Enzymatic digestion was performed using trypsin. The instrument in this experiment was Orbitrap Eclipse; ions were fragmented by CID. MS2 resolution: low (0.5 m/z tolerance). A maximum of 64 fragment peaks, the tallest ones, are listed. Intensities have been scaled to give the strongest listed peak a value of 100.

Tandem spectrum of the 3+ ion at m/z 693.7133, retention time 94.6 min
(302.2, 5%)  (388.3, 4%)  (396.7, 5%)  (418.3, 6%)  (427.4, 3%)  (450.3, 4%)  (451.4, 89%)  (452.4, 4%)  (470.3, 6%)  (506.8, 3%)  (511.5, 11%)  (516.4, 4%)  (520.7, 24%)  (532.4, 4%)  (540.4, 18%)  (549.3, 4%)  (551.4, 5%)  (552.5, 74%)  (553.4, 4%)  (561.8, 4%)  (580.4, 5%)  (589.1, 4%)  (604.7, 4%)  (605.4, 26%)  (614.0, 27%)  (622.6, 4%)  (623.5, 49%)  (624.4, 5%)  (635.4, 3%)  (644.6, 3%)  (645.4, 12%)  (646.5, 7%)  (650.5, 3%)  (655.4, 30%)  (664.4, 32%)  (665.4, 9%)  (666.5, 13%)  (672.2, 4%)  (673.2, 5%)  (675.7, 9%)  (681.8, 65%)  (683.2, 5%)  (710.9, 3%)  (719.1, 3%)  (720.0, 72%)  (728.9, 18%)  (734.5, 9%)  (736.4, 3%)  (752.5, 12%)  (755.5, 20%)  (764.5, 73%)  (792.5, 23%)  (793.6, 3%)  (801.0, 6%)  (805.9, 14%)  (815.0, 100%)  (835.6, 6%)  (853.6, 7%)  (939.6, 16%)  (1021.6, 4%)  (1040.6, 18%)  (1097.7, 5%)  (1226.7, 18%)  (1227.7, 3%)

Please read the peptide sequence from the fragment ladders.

Precursor record: m/z 693.7133 | charge 3+ | neutral mass 2078.118 Da.

y ladder as read from the C-terminus, with water plus a proton (19.018) as the base:
y1 451.4: +432.4 = K(+304.21)
y2 552.5: +101.1 = T
y3 623.5: +71.0 = A
y4 752.5: +129.0 = E
y5 853.6: +101.1 = T
Subtract the last y ion from the whole peptide (MH+): 1225.5 = a gap that this step does not resolve

b series (read from the N-terminus; start 1.007, a proton):
b2 532.4: +531.4 = possibly A + R, or L/I + N, or Q + V, after taking off the terminal +304.21
b3 645.4: +113.0 = L/I
b4 792.5: +147.1 = maybe F, or M(+15.99)
b5 939.6: +147.1 = F
b6 1040.6: +101.0 = T
b7 1097.7: +57.1 = G
b8 1226.7: +129.0 = E

Sequence with mass gaps: [531.4]L[147.1]FTGETEATK(tmtpro). I and L are not distinguished.

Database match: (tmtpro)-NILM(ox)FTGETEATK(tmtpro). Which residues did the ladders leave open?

531.4: (tmtpro)-NI, 531.334 by calculation
147.1: M(ox), 147.035 by calculation
Whole peptide: calculated 2078.121 Da, measured 2078.118.

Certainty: confident
Peak assignments: [(427.4, "y5++"), (451.4, "y1+"), (452.4, "y1+ M+1"), (511.5, "y7-H2O++"), (520.7, "b6++ or y7++"), (532.4, "b2+"), (540.4, "b7-H2O++"), (549.3, "b7++"), (552.5, "y2+"), (553.4, "y2+ M+1"), (614.0, "b8++"), (623.5, "y3+"), (624.4, "y3+ M+1"), (644.6, "y9++"), (645.4, "b3+"), (646.5, "b3+ M+1"), (655.4, "b9-H2O++"), (664.4, "b9++"), (720.0, "b10-H2O++"), (728.9, "b10++"), (734.5, "y4-H2O+"), (752.5, "y4+"), (755.5, "b11-H2O++"), (764.5, "b11++"), (792.5, "b4+"), (793.6, "b4+ M+1"), (815.0, "b12++"), (835.6, "y5-H2O+"), (853.6, "y5+"), (939.6, "b5+"), (1021.6, "y7-H2O+"), (1040.6, "b6+"), (1097.7, "b7+"), (1226.7, "b8+"), (1227.7, "b8+ M+1")]